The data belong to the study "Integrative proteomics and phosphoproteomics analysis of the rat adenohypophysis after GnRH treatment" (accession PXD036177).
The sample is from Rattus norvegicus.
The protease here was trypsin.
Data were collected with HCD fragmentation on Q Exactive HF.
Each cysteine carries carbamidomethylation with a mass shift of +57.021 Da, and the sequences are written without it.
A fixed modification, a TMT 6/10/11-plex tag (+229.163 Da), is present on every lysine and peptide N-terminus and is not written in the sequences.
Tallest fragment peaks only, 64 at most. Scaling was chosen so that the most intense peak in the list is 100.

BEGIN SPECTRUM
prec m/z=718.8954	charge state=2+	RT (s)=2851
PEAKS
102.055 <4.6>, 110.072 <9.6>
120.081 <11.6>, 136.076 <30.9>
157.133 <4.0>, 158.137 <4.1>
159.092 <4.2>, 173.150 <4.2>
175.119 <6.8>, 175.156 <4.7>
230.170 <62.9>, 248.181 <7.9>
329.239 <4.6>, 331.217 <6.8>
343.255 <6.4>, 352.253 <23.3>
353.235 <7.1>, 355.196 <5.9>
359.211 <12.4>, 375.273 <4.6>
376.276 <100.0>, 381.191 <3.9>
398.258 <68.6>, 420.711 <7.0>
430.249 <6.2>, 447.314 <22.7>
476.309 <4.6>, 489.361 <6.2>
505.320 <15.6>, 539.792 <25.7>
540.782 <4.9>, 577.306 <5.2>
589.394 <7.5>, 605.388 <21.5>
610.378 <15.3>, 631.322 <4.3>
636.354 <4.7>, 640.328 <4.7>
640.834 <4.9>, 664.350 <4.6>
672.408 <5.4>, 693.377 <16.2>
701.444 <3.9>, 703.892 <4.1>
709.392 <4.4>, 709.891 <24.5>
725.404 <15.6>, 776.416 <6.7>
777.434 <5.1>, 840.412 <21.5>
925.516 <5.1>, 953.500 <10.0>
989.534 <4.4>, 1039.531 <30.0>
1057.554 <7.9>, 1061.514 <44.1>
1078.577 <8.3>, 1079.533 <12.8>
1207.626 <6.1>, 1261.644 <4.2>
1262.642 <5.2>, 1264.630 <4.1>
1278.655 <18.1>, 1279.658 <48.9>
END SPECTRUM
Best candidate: EAFSLFDK with a sodium ion in place of a proton (+21.982 Da) (unlocalised) 0.90
Observed mass: 1435.776 Da
Annotated peaks: Imm-E = 102.055, Imm-F = 120.081, intact tag = 230.170, a1 = 331.217, b1 = 359.211, y1 = 376.276, b2 = 430.249, y7++ = 539.792, a4 = 636.354, b4 = 664.350, precursor-H2O++ = 709.891, b5 = 777.434, y6-H2O = 989.534, b7 = 1061.514, y7 = 1078.577